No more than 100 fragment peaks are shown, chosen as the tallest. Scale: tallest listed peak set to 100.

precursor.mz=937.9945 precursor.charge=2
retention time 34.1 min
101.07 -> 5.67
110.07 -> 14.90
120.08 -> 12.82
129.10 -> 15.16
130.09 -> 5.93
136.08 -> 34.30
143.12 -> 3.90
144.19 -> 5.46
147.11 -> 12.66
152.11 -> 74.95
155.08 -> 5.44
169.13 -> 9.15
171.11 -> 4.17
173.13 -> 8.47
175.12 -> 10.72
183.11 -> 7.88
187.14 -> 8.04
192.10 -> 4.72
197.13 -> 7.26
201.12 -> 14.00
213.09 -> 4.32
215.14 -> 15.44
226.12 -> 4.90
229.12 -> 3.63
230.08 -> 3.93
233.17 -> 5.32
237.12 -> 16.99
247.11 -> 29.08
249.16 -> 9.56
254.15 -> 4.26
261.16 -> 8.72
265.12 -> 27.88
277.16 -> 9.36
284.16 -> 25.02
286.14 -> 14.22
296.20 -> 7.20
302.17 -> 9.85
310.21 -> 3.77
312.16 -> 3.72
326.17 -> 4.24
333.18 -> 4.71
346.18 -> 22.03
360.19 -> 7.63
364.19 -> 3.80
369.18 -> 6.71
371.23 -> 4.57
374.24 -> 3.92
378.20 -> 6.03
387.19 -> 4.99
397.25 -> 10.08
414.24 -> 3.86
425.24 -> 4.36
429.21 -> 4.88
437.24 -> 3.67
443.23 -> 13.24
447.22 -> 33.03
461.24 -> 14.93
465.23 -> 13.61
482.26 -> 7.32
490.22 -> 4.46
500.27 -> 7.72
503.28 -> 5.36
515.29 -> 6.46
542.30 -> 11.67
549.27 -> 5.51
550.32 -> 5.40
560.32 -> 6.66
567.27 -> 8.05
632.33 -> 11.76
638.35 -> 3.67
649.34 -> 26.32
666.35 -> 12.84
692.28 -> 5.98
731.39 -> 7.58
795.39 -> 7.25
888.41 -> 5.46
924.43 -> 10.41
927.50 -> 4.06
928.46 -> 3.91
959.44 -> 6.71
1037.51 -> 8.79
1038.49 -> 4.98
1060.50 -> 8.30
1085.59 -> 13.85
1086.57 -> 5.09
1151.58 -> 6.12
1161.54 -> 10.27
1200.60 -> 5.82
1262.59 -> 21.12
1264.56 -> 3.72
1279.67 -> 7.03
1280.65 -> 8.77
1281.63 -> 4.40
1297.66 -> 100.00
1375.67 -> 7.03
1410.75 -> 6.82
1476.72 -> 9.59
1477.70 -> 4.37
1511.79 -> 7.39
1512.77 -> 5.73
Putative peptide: YTVTLPDGTK[+68.0262]VEELNK
Conf.: 99%
Modified residues: crotonylation on K10; Observed mass: 1873.974 Da; Order taken from the database: Y1-T2, P6-D7, G8-K10
Peak identities: 129.10 is y1-H2O, 130.09 is y1-NH3, 136.08 is Y immonium, 147.11 is y1, 237.12 is a2, 247.11 is b2-H2O, 261.16 is y2, 265.12 is b2, 284.16 is int TVT-H2O, 302.17 is int TVT, 326.17 is int LPD, 346.18 is b3-H2O, 364.19 is b3, 374.24 is y3, 425.24 is int K[+68.0262]VE, 437.24 is a4, 447.22 is b4-H2O, 465.23 is b4, 503.28 is y4, 567.27 is int PDGTK[+68.0262], 632.33 is y5, 649.34 is y11^2, 666.35 is int PDGTK[+68.0262]V, 731.39 is y6, 1085.59 is y9, 1297.66 is y11, 1410.75 is y12, 1511.79 is y13

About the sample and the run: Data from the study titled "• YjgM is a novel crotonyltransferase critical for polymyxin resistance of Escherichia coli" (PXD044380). This one is from Escherichia coli. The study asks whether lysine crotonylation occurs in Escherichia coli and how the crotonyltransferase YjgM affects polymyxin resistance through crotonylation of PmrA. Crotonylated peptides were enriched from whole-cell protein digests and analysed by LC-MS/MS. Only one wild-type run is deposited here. Digest: trypsin. Which instrument and fragmentation? Q Exactive and HCD.